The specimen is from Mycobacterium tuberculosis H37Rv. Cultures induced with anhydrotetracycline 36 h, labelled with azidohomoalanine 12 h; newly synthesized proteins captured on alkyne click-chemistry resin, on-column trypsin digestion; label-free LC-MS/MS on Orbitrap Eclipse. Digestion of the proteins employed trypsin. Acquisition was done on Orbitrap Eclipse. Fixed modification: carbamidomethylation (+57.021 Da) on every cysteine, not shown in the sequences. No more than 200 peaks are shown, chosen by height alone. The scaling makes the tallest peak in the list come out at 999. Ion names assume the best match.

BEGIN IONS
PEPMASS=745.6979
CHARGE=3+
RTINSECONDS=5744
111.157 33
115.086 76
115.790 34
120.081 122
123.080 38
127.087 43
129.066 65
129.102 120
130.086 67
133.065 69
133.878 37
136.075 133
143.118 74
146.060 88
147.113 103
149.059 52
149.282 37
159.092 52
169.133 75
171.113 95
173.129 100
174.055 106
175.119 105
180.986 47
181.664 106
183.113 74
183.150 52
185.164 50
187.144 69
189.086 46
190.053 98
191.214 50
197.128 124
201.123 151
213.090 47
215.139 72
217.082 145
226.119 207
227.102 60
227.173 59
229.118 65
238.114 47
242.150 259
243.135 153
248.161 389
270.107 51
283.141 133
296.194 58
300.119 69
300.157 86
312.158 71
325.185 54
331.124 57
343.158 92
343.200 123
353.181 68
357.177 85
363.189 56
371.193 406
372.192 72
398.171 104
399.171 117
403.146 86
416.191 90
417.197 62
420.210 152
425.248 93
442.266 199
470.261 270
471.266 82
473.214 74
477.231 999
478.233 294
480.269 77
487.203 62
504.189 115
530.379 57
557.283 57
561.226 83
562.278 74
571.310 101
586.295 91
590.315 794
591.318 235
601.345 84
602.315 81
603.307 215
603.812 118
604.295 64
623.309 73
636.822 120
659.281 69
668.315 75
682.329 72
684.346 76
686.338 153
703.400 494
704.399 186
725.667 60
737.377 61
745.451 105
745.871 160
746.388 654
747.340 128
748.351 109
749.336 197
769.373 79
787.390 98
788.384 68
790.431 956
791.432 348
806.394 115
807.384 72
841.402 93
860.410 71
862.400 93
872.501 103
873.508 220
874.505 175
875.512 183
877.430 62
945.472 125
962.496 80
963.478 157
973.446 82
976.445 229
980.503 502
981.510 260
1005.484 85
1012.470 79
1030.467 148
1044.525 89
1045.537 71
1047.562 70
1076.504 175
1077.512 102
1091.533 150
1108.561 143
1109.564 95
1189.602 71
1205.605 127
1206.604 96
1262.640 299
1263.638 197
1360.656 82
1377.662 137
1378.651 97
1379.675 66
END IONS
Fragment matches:
477.231	y5
790.431	y8
590.315	y6
980.503	y9
703.400	y7
371.193	b4
248.161	y2
791.432	y8 13C
1262.640	y12
478.233	y5 13C
470.261	b5
981.510	y9 13C
242.150	b3
591.318	y6 13C
603.307	y11++
226.119	PQ internal
442.266	a5
1263.638	y12 13C
704.399	y7 13C
963.478	y9-NH3
686.338	b7
243.135	IE internal
420.210	y4
201.123	VT internal
1091.533	y10-NH3
1030.467	b11
217.082	TD internal
1108.561	y10
1377.662	y13
283.141	GPQ internal
343.200	y7-H2O++
129.102	y1-H2O
603.812	y11++ 13C
147.113	y1
571.310	b6
173.129	VT-CO internal
787.390	b8
1109.564	y10 13C
171.113	GI internal
416.191	PQW[+3.9949] internal
403.146	DTAD internal
300.157	GIE internal
973.446	b10
471.266	b5 13C
962.496	y9-H2O
769.373	b8-H2O
473.214	GPQW[+3.9949] internal
143.118	GI-CO internal
183.113	VT-H2O internal
623.309	y12-NH3++
215.139	IE-CO internal
353.181	b4-H2O
130.086	y1-NH3
229.118	EV internal
129.066	b2
417.197	VTDT internal
227.173	LL internal
331.124	GGDT internal
363.189	y3
159.092	immonium W
270.107	DGP internal
189.086	TD-CO internal
First choice: AGIEVTDTADGPQW[+3.9949]SLLGGDTK
Probability: 90%
Not ruled out: none in contention
Mods: oxidation to kynurenine on W14; Elemental formula: C95H151N25O37; Calculated mass: 2234.0703 Da; Bonds covered: 20 of 21; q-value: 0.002; Protein match: Cysteine--tRNA ligase (cysS, P9WFW1); Position in protein: 448-469; Protein's organism: Mycobacterium tuberculosis